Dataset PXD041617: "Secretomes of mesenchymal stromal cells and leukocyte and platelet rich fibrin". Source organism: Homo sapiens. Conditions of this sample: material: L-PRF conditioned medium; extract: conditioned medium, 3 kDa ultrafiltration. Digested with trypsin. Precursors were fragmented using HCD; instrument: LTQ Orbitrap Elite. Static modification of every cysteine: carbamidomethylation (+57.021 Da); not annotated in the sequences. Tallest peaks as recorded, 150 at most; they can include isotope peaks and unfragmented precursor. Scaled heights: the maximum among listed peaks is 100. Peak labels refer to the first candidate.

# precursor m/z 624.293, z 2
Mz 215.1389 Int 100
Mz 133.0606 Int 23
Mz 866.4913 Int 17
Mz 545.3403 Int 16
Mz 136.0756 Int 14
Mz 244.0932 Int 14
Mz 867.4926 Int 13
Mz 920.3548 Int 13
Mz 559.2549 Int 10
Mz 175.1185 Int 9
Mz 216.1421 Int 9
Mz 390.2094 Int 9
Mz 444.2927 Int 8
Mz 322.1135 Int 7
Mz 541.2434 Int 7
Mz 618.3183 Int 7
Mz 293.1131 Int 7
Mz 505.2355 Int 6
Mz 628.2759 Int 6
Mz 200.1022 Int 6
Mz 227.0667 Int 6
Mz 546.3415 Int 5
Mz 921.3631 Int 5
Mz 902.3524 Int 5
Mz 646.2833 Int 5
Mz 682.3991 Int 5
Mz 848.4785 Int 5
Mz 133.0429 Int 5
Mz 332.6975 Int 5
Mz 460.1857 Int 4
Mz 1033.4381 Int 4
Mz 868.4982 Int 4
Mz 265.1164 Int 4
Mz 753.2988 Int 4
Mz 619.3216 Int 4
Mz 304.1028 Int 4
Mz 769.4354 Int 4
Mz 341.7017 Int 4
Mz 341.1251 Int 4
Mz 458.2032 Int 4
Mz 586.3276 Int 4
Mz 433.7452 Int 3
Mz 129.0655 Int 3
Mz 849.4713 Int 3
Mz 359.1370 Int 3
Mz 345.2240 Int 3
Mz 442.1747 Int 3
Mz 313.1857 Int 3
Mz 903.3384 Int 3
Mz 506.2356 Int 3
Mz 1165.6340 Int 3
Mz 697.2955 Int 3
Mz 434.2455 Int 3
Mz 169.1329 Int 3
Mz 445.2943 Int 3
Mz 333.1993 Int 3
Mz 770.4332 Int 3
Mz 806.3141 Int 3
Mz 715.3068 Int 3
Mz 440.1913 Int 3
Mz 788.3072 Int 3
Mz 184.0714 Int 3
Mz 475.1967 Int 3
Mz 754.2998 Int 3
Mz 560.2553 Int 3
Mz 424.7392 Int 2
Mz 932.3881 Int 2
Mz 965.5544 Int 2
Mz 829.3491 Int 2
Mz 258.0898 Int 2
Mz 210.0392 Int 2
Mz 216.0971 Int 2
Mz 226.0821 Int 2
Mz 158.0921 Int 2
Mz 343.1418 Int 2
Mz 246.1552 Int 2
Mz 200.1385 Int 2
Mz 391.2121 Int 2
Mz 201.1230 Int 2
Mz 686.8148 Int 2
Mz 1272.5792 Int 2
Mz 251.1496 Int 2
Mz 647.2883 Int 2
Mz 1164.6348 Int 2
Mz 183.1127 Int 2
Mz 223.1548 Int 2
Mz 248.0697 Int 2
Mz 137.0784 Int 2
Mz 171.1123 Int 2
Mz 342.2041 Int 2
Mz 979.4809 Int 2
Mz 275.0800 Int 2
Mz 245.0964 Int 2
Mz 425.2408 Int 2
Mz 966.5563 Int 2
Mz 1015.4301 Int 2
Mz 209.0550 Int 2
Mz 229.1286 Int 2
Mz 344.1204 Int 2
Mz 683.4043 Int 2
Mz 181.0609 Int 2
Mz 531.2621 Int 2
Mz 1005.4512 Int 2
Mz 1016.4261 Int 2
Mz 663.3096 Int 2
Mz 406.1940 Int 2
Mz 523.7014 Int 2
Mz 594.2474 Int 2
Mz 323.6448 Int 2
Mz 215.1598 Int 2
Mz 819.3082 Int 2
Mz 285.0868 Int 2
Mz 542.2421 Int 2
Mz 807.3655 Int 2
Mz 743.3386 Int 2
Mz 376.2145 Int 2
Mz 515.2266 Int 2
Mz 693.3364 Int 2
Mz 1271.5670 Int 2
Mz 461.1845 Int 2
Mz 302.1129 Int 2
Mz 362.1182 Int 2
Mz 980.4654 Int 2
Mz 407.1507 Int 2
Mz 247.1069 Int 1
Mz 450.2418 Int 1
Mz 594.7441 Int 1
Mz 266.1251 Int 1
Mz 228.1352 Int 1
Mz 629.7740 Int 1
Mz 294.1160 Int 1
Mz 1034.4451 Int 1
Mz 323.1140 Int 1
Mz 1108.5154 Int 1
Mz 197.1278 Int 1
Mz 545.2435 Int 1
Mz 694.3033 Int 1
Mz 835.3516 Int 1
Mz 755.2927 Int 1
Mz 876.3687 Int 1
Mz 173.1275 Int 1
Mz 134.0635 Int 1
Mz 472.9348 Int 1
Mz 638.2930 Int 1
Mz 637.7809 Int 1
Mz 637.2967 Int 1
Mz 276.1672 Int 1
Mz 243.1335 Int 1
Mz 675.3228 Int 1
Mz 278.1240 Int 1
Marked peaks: y2 215.1389, b8 920.3548, b5 559.2549, y2 isotope 216.1421, b5-H2O 541.2434, b6-H2O 628.2759, b8 isotope 921.3631, b8-H2O 902.3524, b6 646.2833, Imm-C(cam) 133.0429, b4 460.1857, b9 1033.4381, b3-H2O 341.1251, internal PCTV 458.2032, b3 359.1370, b4-H2O 442.1747, b8-NH3 903.3384, b7 806.3141, b7-H2O 788.3072, internal SCNI 475.1967, b5 isotope 560.2553, b6 isotope 647.2883, a2 171.1123, b9-H2O 1015.4301, a9 1005.4512, b9-H2O isotope 1016.4261, b5-H2O isotope 542.2421, b4 isotope 461.1845, b9 isotope 1034.4451, y2-H2O 197.1278
Proposed peptides:
- TPCTVSCNIPV, 99%
Modifications: only the fixed ones; Formula: C51H86N14O18S2; Calculated mass: 1246.5686 Da; Intensity explained: 35%; Cleavages seen: 7 of 10; From protein: Fibrinogen beta chain (FGB, P02675); Protein positions: 225-235; Protein's organism: Homo sapiens; Cleavage: one end was not made by the enzyme; Order taken from the database: T1-C3, P10-V11